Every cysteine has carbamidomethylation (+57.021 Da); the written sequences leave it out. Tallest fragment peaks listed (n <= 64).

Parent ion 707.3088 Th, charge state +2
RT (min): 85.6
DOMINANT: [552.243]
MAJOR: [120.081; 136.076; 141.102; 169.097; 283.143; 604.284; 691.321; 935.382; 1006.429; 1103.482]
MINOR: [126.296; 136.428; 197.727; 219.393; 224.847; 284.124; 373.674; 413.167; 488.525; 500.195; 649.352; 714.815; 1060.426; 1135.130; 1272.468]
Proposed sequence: FYPADESPACTR
Conf.: high
PTMs: only the fixed ones
Precursor error: -0.0 ppm
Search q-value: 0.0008
Protein: thioredoxin-dependent peroxiredoxin (LOC112287191, A0A2K1JX47)
Position in protein: 106-117
Neutral mass: 1412.603 Da
Termini: one end was not made by the enzyme
Labelled peaks: 552.243 [y10^2], 1103.482 [y10], 283.143 [a2], 935.382 [y8], 691.321 [y6], 120.081 [imm F], 141.102 [internal-PA-CO], 136.076 [imm Y], 169.097 [internal-PA], 1006.429 [y9], 604.284 [y5], 413.167 [internal-PADE], 500.195 [internal-PADES], 284.124 [internal-PAD]

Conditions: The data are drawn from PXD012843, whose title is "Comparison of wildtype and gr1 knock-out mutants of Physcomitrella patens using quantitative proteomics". Sample from Physcomitrium patens. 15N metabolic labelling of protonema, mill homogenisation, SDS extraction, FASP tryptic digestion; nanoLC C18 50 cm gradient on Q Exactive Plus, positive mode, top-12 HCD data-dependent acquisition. Proteins were digested with trypsin. Which fragmentation method? HCD.